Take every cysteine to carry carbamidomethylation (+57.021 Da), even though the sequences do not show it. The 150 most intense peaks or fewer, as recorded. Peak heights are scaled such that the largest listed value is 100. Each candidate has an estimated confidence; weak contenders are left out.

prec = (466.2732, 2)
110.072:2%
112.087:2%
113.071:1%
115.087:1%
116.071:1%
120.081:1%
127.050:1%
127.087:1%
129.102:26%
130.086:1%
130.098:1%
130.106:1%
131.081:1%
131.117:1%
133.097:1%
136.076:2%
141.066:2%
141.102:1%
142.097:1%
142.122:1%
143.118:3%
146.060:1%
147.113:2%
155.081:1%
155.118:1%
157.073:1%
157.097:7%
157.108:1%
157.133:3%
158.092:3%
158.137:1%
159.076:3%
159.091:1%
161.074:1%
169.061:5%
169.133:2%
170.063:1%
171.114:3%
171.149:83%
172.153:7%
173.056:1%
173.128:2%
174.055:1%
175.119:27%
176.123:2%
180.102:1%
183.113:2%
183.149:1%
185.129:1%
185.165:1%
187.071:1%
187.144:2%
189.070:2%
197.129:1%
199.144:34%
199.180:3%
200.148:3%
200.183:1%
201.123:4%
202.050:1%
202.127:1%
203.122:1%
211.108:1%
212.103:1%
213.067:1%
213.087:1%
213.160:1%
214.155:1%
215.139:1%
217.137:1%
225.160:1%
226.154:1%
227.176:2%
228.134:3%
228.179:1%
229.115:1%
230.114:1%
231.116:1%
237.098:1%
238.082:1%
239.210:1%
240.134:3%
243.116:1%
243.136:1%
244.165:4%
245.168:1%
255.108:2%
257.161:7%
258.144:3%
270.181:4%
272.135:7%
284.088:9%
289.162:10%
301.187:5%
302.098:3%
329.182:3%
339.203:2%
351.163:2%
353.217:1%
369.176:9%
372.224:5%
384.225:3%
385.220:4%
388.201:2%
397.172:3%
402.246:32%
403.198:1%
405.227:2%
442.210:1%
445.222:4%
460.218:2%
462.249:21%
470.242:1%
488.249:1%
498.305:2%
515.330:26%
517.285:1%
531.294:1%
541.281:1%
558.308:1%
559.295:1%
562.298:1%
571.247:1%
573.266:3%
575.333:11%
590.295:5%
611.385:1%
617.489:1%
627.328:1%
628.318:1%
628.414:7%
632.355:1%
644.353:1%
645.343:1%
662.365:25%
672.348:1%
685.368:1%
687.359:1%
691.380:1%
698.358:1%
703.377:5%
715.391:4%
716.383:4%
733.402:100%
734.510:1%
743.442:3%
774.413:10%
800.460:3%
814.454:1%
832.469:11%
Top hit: VVASLGMVR
Confidence: 99%
PTMs: none
Calculated mass: 930.5321 Da
Mass error: -0.2 ppm
Share of listed intensity explained: 59%
Bond coverage: 7 of 8
Observed mass: 930.532 Da
Matched peaks: 112.087 Imm-R-NH3, 131.081 internal-AS-CO, 141.066 internal-AS-H2O, 143.118 internal-VA-CO, 157.108 y1-H2O+, 158.092 y1-NH3+, 159.076 internal-AS, 161.074 internal-GM-CO, 171.114 internal-VA, 171.149 a2+, 172.153 a2+ M+1, 173.128 internal-SL-CO, 175.119 y1+, 176.123 y1+ M+1, 183.113 internal-SL-H2O, 189.070 internal-GM, 199.144 b2+, 200.148 b2+ M+1, 201.123 internal-SL, 202.127 internal-SL M+1, 203.122 internal-MV-CO, 231.116 internal-MV, 240.134 internal-VAS-H2O, 257.161 y2-NH3+, 258.144 internal-VAS, 270.181 b3+, 329.182 internal-ASLG, 339.203 b4-H2O+, 388.201 y3-NH3+, 405.227 y3+, 445.222 y4-NH3+, 462.249 y4+, 558.308 y5-NH3+, 575.333 y5+, 644.353 y6-H2O+, 645.343 y6-NH3+, 662.365 y6+, 715.391 y7-H2O+, 733.402 y7+, 814.454 y8-H2O+, 832.469 y8+

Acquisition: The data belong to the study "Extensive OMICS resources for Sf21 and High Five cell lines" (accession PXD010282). Organisms in this study: Spodoptera frugiperda and Trichoplusia ni. The sample: strain: Sf21; material: cells; extract: tryptic peptides, high pH reversed-phase prefractionated; method: MaxQuant Andromeda peak list, HCD FTMS. The peptides come from proteins digested with trypsin. These are deconvoluted peaks, so an ion of higher charge, the precursor included, can appear at its 1+ m/z.